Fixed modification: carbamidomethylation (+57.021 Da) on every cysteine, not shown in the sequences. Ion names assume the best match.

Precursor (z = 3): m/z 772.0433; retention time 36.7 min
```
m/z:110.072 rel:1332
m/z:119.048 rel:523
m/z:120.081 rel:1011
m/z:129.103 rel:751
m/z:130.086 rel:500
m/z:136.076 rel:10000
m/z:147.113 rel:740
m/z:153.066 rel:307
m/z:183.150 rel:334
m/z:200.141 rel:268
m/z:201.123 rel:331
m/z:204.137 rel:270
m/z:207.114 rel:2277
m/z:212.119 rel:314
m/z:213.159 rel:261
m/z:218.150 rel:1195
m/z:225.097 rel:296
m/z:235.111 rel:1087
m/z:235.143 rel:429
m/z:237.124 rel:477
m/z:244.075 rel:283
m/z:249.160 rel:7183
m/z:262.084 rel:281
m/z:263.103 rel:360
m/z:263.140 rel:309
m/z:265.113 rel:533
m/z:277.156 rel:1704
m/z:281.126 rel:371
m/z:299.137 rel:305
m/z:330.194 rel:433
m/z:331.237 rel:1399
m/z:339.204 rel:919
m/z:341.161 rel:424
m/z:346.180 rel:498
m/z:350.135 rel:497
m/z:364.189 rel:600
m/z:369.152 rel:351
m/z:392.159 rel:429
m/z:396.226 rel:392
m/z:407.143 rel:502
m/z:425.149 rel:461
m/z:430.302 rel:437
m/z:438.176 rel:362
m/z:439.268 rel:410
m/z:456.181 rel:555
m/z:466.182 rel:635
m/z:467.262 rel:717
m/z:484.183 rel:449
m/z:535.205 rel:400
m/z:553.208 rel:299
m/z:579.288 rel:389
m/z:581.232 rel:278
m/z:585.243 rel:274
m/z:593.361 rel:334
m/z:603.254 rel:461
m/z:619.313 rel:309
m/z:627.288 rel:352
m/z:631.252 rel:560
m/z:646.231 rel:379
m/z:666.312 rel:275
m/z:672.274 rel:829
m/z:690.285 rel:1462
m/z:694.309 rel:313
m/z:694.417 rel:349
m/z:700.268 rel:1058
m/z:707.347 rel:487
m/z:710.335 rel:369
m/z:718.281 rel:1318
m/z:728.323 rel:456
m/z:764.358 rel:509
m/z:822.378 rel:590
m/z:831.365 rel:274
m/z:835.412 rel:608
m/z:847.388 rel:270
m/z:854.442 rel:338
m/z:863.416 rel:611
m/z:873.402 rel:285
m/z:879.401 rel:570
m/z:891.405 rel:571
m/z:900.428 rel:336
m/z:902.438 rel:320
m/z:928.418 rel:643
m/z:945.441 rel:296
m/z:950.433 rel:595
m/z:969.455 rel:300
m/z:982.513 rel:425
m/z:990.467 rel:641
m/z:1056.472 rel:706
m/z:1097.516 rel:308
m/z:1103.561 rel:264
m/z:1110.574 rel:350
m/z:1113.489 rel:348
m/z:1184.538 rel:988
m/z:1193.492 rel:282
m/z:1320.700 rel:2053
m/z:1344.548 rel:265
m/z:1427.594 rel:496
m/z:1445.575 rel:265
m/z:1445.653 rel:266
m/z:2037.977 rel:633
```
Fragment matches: 110.072 -> H immonium | 120.081 -> F immonium | 129.103 -> y1-H2O | 130.086 -> y1-NH3 | 136.076 -> Y immonium | 147.113 -> y1 | 200.141 -> y2-H2O | 201.123 -> y2-NH3 | 213.159 -> VL internal | 218.150 -> y2 | 225.097 -> SH internal | 235.143 -> YV-CO internal | 244.075 -> CT-H2O internal | 249.160 -> a2 | 262.084 -> CT internal | 263.103 -> FD internal | 263.140 -> YV internal | 277.156 -> b2 | 331.237 -> y3 | 339.204 -> y6-NH3(2+) | 346.180 -> b3-H2O | 350.135 -> SFD internal | 364.189 -> b3 | 369.152 -> GSSH internal | 396.226 -> PLQG internal | 425.149 -> CTY internal | 430.302 -> y4 | 467.262 -> PLQGA internal | 593.361 -> y5 | 694.417 -> y6 | 854.442 -> y7 | 902.438 -> y17(2+) | 982.513 -> y9 | 1110.574 -> y10 | 1320.700 -> y12 | 2037.977 -> y19
Leading candidate: YLSFDGSSHPLQGACTYVLAK (99%)
Modified residues: only the fixed ones; Elemental formula: C104H156N26O32S; Bonds covered: 13 of 20; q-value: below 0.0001; Neutral mass: 2313.108 Da

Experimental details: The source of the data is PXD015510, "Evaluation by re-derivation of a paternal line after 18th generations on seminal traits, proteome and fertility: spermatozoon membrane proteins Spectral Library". The sample analysed here came from Oryctolagus cuniculus cuniculus. Conditions of this sample: strain: paternal line R; material: spermatozoa. Enzyme used for proteolysis: trypsin. Note that the instrument was TripleTOF 5600.